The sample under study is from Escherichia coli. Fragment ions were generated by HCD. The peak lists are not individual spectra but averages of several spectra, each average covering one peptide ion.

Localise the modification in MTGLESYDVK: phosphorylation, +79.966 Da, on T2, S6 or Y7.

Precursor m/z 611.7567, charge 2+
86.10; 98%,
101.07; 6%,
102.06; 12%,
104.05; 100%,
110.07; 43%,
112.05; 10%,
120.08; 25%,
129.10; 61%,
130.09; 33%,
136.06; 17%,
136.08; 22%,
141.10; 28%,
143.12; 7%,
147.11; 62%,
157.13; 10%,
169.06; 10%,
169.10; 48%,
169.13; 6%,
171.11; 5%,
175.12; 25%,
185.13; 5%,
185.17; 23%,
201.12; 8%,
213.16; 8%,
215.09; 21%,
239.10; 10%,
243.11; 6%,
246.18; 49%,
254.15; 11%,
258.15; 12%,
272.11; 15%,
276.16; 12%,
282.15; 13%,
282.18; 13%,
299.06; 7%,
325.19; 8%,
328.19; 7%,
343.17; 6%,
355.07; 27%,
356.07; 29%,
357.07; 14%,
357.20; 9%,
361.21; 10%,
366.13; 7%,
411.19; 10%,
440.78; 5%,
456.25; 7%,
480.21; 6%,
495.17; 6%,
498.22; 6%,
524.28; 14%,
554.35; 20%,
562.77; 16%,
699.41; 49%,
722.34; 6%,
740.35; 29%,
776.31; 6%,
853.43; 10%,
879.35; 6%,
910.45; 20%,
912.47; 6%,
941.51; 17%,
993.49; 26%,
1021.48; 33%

The answer is T2, corresponding to MT(ph)GLESYDVK. The modification must be on T2, not on S6, to fit y6 at 740.35, y7 at 853.43 and y8 at 910.45. ion(s): y4 at 524.28, y6 at 740.35 and y8 at 910.45 | fits: T2 | does not fit: Y7.

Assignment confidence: 0.99
Matched peaks: 86.10 is immonium L/I; 102.06 is immonium E; 104.05 is immonium M; 129.10 is y1-H2O; 130.09 is y1-NH3; 136.08 is immonium Y; 143.12 is GL-CO internal; 147.11 is y1; 171.11 is GL internal; 215.09 is b2-H3PO4; 246.18 is y2; 272.11 is b3-H3PO4; 361.21 is y3; 366.13 is SYD internal; 495.17 is ESYD internal; 524.28 is y4; 562.77 is precursor-H3PO4(2+); 722.34 is y6-H2O; 740.35 is y6; 853.43 is y7; 879.35 is b8-H3PO4; 910.45 is y8; 993.49 is y9-H3PO4